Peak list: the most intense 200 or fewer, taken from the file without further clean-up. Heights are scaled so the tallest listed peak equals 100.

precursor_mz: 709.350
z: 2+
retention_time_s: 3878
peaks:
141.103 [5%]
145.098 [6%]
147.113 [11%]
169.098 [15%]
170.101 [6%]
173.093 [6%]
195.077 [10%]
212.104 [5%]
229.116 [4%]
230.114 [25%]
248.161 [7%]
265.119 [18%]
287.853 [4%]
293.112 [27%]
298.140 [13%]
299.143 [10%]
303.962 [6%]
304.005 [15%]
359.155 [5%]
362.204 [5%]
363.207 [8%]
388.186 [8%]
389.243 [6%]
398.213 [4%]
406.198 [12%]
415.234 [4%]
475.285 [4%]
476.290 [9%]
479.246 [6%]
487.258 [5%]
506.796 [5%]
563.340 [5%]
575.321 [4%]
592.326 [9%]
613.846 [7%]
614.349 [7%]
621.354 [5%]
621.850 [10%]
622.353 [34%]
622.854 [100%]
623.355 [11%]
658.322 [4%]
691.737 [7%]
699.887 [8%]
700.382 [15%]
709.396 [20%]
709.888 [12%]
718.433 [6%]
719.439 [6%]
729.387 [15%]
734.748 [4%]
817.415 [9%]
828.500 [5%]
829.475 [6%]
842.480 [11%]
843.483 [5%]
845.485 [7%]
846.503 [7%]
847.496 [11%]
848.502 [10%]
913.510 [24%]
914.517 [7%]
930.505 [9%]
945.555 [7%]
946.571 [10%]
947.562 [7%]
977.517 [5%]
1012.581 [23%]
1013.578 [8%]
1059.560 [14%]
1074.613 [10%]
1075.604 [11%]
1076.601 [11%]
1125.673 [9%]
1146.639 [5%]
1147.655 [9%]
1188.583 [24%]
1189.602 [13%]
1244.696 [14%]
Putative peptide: TQEELNQWLEK (very likely)
Share of listed intensity explained: 13%
Bonds covered: 7 of 10
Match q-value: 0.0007
Organism: Danio rerio
Residues the ladder does not order: T1-Q2, N6-Q7, L9-E10
Annotated peaks: 147.11 y1, 212.10 b2-H2O, 230.11 b2, 359.16 b3, 389.24 y3, 575.32 y4, 817.42 y6, 930.51 y7, 1059.56 y8, 1188.58 y9
Apparently also in the isolation window: EYIVALHLTSSGK (2+), giving 293.11 b2, 406.20 b3, 479.25 y5, 729.39 y7, 913.51 y9, 1012.58 y10

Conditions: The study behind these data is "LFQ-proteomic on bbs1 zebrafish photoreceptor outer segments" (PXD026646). Taxonomy: Danio rerio. Conditions of this sample: material: photoreceptor outer segments (retina); genotype: wild type sibling; time: adult, 5 months; extract: sucrose gradient enriched outer segments. Protease: trypsin. For these measurements the instrument was Q Exactive HF and fragmentation was done by HCD.